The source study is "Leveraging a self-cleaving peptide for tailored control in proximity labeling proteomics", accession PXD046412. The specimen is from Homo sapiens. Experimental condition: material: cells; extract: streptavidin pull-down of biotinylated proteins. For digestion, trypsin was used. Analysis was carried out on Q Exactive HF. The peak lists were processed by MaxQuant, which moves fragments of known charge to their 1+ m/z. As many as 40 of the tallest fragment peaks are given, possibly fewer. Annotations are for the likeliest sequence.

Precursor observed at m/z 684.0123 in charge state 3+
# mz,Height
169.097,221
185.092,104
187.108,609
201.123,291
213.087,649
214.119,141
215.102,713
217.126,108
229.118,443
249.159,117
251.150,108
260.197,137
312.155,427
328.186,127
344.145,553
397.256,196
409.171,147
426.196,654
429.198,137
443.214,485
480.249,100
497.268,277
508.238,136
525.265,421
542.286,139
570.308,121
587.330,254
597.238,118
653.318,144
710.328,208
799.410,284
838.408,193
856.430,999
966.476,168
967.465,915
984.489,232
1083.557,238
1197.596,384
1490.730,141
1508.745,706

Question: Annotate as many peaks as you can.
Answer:
185.092,int(PD-CO)
187.108,a2
201.123,int(DI-CO)
213.087,int(PD)
214.119,int(VN)
215.102,b2
229.118,int(DI)
251.150,int(HL)
260.197,y2
312.155,int(DVP)
328.186,b3
344.145,int(DID)
397.256,y3
426.196,int(PDVN)
443.214,b4
525.265,int(PDVNV)
542.286,b5
570.308,y4-NH3
587.330,y4
799.410,y6
856.430,y7
966.476,y8-H2O
967.465,b9
984.489,y8
1083.557,y9
1197.596,y10
1490.730,y13-H2O
1508.745,y13

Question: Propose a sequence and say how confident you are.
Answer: VDIDVPDVNVQGPDW(kyn)HLK
Match confidence: 90%

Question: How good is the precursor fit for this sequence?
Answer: m/z (calc) = 684.0128; error = -0.8 ppm.

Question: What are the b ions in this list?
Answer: b2, b3, b4, b5 and b9.

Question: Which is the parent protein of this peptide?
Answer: Neuroblast differentiation-associated protein AHNAK (AHNAK, Q09666), residues 2876 to 2893.

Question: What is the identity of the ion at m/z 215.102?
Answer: m/z 215.102 is assigned as b2, that is, the first 2 residues (VD), charge 1+.